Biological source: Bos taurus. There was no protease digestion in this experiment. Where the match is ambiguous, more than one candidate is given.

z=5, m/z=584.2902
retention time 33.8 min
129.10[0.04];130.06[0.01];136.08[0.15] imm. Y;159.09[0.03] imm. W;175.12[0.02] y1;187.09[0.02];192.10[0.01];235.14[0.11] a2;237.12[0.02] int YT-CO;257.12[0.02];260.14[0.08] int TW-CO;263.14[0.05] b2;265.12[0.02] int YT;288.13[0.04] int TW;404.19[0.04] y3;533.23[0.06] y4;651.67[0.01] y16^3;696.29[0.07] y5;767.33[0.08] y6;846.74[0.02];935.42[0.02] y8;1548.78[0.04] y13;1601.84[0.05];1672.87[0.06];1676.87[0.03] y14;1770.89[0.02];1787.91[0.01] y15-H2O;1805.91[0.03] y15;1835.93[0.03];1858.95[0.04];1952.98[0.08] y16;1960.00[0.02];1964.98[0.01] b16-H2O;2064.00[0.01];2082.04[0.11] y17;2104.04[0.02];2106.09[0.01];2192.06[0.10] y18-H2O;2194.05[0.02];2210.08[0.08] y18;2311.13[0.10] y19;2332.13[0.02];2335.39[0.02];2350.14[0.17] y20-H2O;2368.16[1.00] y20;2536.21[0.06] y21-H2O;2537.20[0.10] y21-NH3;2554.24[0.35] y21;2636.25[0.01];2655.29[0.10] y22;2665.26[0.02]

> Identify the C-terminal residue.
Residue: arginine (R).

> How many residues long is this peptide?
It contains 24 residues.

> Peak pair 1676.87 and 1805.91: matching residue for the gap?
The difference is 129.04, which corresponds to glutamate (E), residue mass 129.04.

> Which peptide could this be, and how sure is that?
{"VYTWGTQEFEKSKRKNPAAYENDR": "99%"}